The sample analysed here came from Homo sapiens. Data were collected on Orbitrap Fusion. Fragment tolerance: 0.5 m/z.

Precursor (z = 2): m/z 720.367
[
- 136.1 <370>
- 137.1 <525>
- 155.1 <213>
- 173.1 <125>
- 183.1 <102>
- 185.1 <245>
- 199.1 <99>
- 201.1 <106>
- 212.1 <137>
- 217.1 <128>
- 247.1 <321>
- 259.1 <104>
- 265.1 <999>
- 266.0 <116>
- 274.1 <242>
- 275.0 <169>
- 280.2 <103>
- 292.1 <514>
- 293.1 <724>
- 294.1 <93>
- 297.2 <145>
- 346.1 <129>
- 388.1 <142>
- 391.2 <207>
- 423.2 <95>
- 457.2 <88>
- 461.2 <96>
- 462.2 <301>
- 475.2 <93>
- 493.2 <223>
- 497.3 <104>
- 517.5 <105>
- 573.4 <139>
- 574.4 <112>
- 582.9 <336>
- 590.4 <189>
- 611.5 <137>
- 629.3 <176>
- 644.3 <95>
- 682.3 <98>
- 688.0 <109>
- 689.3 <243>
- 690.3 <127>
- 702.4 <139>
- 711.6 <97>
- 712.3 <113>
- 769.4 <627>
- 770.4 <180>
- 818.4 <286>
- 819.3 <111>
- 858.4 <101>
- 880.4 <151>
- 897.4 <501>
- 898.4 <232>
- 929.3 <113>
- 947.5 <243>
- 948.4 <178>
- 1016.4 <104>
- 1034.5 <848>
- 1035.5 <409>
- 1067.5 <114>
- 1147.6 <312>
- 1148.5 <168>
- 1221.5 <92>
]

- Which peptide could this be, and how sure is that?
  {"EYLSEEVQAVHK(+8)": "99%"}

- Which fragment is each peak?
  m/z 155.1: y1
m/z 292.1: y2
m/z 391.2: y3
m/z 462.2: y4
m/z 590.4: y5
m/z 689.3: y6
m/z 818.4: y7
m/z 947.5: y8
m/z 1034.5: y9
m/z 1147.6: y10
m/z 293.1: b2
m/z 493.2: b4
m/z 137.1: y1-H2O
m/z 274.1: y2-H2O
m/z 1016.4: y9-H2O
m/z 388.1: b3-H2O
m/z 475.2: b4-H2O
m/z 265.1: a2
m/z 711.6: precursor-H2O 2+
m/z 136.1: imm Y
m/z 690.3: y6 iso1
m/z 819.3: y7 iso1
m/z 948.4: y8 iso1
m/z 1035.5: y9 iso1

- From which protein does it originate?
  Ubiquitin carboxyl-terminal hydrolase 39 (USP39, Q53GS9), residues 482 to 493.

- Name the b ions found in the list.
  b2 and b4.

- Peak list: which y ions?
  y1, y2, y3, y4, y5, y6, y7, y8, y9 and y10.